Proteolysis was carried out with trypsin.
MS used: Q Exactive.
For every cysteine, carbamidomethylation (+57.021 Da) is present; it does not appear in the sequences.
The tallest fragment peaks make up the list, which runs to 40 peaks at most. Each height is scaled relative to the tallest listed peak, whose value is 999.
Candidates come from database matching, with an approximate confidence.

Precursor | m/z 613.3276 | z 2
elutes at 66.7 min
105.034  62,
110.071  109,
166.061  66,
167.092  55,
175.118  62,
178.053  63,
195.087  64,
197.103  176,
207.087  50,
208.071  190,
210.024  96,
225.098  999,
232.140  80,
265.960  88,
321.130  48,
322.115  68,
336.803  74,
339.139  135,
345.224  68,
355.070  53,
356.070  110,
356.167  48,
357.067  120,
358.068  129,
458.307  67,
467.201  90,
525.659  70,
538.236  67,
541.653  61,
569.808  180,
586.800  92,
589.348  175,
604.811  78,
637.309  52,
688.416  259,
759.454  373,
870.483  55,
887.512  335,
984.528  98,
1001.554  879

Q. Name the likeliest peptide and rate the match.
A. SHNQAVMLLGR, secure

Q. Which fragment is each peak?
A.
175.118,y1
232.140,y2
345.224,y3
458.307,y4
589.348,y5
688.416,y6
759.454,y7
887.512,y8
1001.554,y9
569.808,y10^2
225.098,b2
339.139,b3
467.201,b4
538.236,b5
637.309,b6
870.483,y8-17
984.528,y9-17
207.087,b2-18
321.130,b3-18
322.115,b3-17
197.103,a2
604.811,parent-17^2
110.071,imm H

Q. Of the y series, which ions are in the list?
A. y1, y2, y3, y4, y5, y6, y7, y8, y9 and y10.